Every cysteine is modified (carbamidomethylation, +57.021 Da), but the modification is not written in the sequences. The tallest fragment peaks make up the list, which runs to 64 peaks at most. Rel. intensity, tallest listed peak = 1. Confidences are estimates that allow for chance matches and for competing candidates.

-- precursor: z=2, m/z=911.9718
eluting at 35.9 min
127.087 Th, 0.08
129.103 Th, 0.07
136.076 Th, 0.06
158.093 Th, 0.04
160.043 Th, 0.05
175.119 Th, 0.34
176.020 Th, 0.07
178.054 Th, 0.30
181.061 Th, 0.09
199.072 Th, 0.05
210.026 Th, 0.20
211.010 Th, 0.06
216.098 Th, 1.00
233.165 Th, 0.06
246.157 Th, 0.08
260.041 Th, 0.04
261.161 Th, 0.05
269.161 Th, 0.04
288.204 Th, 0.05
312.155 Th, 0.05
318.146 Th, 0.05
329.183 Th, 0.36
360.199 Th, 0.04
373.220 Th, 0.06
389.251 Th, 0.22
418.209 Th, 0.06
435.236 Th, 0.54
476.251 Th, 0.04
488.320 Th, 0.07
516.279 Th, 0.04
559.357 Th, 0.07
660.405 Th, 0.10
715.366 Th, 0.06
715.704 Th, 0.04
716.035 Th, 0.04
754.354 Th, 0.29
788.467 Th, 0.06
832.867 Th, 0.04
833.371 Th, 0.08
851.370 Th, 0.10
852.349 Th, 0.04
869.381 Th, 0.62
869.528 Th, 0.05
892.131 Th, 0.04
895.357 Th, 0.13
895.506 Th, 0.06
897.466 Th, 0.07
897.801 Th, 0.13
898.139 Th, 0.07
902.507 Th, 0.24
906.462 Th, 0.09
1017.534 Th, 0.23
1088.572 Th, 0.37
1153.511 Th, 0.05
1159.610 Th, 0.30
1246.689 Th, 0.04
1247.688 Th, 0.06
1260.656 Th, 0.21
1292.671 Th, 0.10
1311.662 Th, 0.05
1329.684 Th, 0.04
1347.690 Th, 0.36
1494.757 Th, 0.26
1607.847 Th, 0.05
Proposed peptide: SQIFSTAADNQTAVTIR
Assignment confidence: confident, 99%
Modified residues: none; Formula: C77H127N23O28; Matched intensity: 52%; Bonds covered: 15 of 16; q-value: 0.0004; Source protein: Chaperone protein DnaK (dnaK, A0A0S4KWA8); Organism: Candidatus Nitrospira; Neutral mass: 1821.929 Da; Order not shown by the fragments: S1-Q2
Fragment assignments:
127.087 Th, 0.08 unknown
129.103 Th, 0.07 unknown
136.076 Th, 0.06 unknown
158.093 Th, 0.04 y1-NH3
160.043 Th, 0.05 unknown
175.119 Th, 0.34 y1
176.020 Th, 0.07 unknown
178.054 Th, 0.30 unknown
181.061 Th, 0.09 unknown
199.072 Th, 0.05 b2-NH3
210.026 Th, 0.20 unknown
211.010 Th, 0.06 unknown
216.098 Th, 1.00 b2
233.165 Th, 0.06 int. IF-CO
246.157 Th, 0.08 unknown
260.041 Th, 0.04 unknown
261.161 Th, 0.05 int. IF
269.161 Th, 0.04 unknown
288.204 Th, 0.05 y2
312.155 Th, 0.05 b3-NH3
318.146 Th, 0.05 unknown
329.183 Th, 0.36 b3
360.199 Th, 0.04 unknown
373.220 Th, 0.06 unknown
389.251 Th, 0.22 y3
418.209 Th, 0.06 unknown
435.236 Th, 0.54 unknown
476.251 Th, 0.04 b4
488.320 Th, 0.07 y4
516.279 Th, 0.04 unknown
559.357 Th, 0.07 y5
660.405 Th, 0.10 y6
715.366 Th, 0.06 unknown
715.704 Th, 0.04 unknown
716.035 Th, 0.04 unknown
754.354 Th, 0.29 unknown
788.467 Th, 0.06 y7
832.867 Th, 0.04 unknown
833.371 Th, 0.08 unknown
851.370 Th, 0.10 unknown
852.349 Th, 0.04 unknown
869.381 Th, 0.62 unknown
869.528 Th, 0.05 unknown
892.131 Th, 0.04 unknown
895.357 Th, 0.13 unknown
895.506 Th, 0.06 unknown
897.466 Th, 0.07 unknown
897.801 Th, 0.13 unknown
898.139 Th, 0.07 unknown
902.507 Th, 0.24 y8
906.462 Th, 0.09 unknown
1017.534 Th, 0.23 y9
1088.572 Th, 0.37 y10
1153.511 Th, 0.05 unknown
1159.610 Th, 0.30 y11
1246.689 Th, 0.04 unknown
1247.688 Th, 0.06 unknown
1260.656 Th, 0.21 y12
1292.671 Th, 0.10 unknown
1311.662 Th, 0.05 unknown
1329.684 Th, 0.04 y13-H2O
1347.690 Th, 0.36 y13
1494.757 Th, 0.26 y14
1607.847 Th, 0.05 y15

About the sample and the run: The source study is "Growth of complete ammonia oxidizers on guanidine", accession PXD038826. Sample species: Candidatus Nitrospira inopinata. The digestion used trypsin. The mass spectrometer used was Q Exactive HF, with HCD as the fragmentation method.